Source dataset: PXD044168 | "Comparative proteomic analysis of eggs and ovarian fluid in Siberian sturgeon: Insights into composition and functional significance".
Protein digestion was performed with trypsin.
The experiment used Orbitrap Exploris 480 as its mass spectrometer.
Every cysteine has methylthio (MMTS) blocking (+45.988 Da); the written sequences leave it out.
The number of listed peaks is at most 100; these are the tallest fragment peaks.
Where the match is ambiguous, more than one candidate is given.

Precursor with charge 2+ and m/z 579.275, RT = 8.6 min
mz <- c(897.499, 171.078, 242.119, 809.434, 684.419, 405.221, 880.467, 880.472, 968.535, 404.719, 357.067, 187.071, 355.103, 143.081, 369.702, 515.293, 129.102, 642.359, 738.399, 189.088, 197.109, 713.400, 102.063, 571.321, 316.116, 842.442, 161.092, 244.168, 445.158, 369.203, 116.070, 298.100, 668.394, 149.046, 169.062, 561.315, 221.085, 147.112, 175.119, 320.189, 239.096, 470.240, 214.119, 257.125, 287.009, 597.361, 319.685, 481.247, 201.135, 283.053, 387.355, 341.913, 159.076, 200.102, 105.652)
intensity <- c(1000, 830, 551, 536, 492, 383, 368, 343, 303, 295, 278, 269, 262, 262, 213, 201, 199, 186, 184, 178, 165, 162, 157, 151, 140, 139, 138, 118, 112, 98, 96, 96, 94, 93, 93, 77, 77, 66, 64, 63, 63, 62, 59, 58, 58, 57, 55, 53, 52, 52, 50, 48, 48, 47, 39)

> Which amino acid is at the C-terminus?
Lysine, i.e. K.

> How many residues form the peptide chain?
Residue count: 11.

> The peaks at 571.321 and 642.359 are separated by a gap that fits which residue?
The interval measures 71.038 and matches alanine (A), residue mass 71.037.

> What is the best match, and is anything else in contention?
[Acetyl]-SGEEAAAQQPK
Match confidence: high

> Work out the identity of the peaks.
m/z 129.102: y1-H2O
m/z 147.112: y1
m/z 159.076: a2
m/z 169.062: b2-H2O
m/z 187.071: b2
m/z 244.168: y2
m/z 298.100: b3-H2O
m/z 316.116: b3
m/z 445.158: b4
m/z 571.321: y5
m/z 642.359: y6
m/z 713.400: y7
m/z 842.442: y8